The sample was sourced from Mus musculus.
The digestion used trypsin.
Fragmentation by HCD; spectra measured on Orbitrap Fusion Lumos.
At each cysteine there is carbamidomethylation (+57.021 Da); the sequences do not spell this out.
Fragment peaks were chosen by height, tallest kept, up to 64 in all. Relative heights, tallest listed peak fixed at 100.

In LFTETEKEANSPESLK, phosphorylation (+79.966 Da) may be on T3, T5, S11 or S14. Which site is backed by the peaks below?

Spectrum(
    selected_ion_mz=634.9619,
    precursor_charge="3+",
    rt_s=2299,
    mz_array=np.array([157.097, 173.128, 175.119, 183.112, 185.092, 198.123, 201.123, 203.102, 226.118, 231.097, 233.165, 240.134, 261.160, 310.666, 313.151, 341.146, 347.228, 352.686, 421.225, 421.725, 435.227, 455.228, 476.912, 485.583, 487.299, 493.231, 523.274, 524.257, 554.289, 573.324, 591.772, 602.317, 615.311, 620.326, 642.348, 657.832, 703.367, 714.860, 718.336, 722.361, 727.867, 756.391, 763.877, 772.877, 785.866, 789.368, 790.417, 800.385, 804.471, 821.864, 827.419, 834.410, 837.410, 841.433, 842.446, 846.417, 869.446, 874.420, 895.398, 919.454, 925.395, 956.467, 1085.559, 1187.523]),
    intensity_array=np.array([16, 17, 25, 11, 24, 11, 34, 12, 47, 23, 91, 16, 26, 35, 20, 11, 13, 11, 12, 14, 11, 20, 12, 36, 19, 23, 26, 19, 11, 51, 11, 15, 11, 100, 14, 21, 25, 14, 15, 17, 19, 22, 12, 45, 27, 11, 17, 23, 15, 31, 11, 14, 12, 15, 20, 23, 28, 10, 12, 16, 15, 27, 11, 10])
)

Putting the modification on S11 matches y3 at 347.228 and y5 at 573.324; putting it on S14 does not. The modification must be on S11, not on T5, to fit y10^2 at 591.772 and y8 at 925.395. A fit to y10^2 at 591.772 and y8 at 925.395 is obtained with S11 and not with T3. The modification is placed on S11, which gives LFTETEKEANS[Phospho]PESLK.

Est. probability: 0.99
Annotated peaks:
y3: 347.228
y5: 573.324
y8: 925.395
y10^2: 591.772
y14^2: 821.864
y15^2: 895.398
b2: 261.160
y6-98: 642.348
y7-98: 756.391
y8-98: 827.419
y9-98: 956.467
y12-98^2: 657.832
y14-98^2: 772.877
y15-98^2: 846.417
a2: 233.165